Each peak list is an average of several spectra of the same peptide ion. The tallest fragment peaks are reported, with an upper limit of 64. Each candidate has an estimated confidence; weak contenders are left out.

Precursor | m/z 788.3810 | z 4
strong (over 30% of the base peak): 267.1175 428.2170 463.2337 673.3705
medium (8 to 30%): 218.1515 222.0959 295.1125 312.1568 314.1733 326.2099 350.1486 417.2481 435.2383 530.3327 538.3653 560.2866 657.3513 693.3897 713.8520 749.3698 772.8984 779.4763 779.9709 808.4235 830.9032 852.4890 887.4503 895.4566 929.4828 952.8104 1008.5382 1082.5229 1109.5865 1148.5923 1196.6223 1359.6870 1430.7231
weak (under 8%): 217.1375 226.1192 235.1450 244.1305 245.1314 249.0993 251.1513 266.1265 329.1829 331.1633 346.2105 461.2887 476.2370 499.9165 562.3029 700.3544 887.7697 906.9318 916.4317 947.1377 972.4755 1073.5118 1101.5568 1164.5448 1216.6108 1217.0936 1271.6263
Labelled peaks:
218.1515	y2
346.2105	y3
417.2481	y4
530.3327	y5
808.4235	y7
895.4566	y8
1008.5382	y9
1109.5865	y10
1196.6223	y11
1359.6870	y12
1430.7231	y13
952.8104	y26^3
295.1125	b2
329.1829	y3-NH3
267.1175	a2
312.1568	internal PVD
562.3029	internal PVDLH
Proposed peptide: MYPVDLHMHTVASTHAYSTLSDYIAQAK (almost certain, 99%)
Molecular formula: C140H212N36O43S2 | Bonds covered: 12 of 27 | Order not fixed by the main ion series: M1-Y2, P3-H15, D22-Y23, A27-K28

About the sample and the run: Sample from Escherichia coli. For these spectra the fragmentation method was HCD.